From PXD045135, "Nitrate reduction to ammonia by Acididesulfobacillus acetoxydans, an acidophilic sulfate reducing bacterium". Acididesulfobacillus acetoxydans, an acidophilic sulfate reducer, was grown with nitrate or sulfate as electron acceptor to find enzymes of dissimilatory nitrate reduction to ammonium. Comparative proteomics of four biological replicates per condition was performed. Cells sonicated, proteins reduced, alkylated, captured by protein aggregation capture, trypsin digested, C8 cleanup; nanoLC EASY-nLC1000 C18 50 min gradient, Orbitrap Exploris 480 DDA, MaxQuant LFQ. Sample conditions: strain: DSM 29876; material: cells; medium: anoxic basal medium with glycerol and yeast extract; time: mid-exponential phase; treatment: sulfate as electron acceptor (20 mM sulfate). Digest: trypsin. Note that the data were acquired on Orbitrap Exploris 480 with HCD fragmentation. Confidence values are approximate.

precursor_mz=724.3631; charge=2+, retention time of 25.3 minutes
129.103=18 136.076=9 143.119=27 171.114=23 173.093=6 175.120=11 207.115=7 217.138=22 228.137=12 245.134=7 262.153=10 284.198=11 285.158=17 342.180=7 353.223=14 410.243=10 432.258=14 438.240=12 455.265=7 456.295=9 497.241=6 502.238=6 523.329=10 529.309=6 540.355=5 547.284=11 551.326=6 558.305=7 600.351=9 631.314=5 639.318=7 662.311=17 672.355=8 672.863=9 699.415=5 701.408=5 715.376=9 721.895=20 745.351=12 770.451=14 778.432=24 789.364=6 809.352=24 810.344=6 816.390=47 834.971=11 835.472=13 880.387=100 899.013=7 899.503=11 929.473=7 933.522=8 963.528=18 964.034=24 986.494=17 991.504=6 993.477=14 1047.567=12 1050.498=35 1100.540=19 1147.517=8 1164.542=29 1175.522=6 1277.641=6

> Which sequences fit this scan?
1. GILNGIAM[+15.9949]DDAVSR, high, 90%

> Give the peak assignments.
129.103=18[unassigned] 136.076=9[unassigned] 143.119=27[a2+] 171.114=23[b2+] 173.093=6[unassigned] 175.120=11[y1+] 207.115=7[unassigned] 217.138=22[unassigned] 228.137=12[int. LN] 245.134=7[unassigned] 262.153=10[y2+] 284.198=11[b3+] 285.158=17[int. LNG] 342.180=7[unassigned] 353.223=14[unassigned] 410.243=10[unassigned] 432.258=14[y4+] 438.240=12[b5-NH3+] 455.265=7[b5+] 456.295=9[unassigned] 497.241=6[y9++] 502.238=6[unassigned] 523.329=10[unassigned] 529.309=6[unassigned] 540.355=5[unassigned] 547.284=11[y5+] 551.326=6[b6-NH3+] 558.305=7[unassigned] 600.351=9[unassigned] 631.314=5[unassigned] 639.318=7[y12++] 662.311=17[y6+] 672.355=8[unassigned] 672.863=9[unassigned] 699.415=5[unassigned] 701.408=5[unassigned] 715.376=9[unassigned] 721.895=20[unassigned] 745.351=12[y7-CH4SO+] 770.451=14[unassigned] 778.432=24[unassigned] 789.364=6[unassigned] 809.352=24[y7+] 810.344=6[unassigned] 816.390=47[y8-CH4SO+] 834.971=11[unassigned] 835.472=13[unassigned] 880.387=100[y8+] 899.013=7[unassigned] 899.503=11[unassigned] 929.473=7[y9-CH4SO+] 933.522=8[unassigned] 963.528=18[unassigned] 964.034=24[unassigned] 986.494=17[y10-CH4SO+] 991.504=6[unassigned] 993.477=14[y9+] 1047.567=12[unassigned] 1050.498=35[y10+] 1100.540=19[y11-CH4SO+] 1147.517=8[y11-NH3+] 1164.542=29[y11+] 1175.522=6[unassigned] 1277.641=6[unassigned]
Another precursor seems to contribute: TGAGLNYAVAGSLPR (2+), giving y5+ 529.309, y6+ 600.351, y7+ 699.415, y9+ 933.522, y10+ 1047.567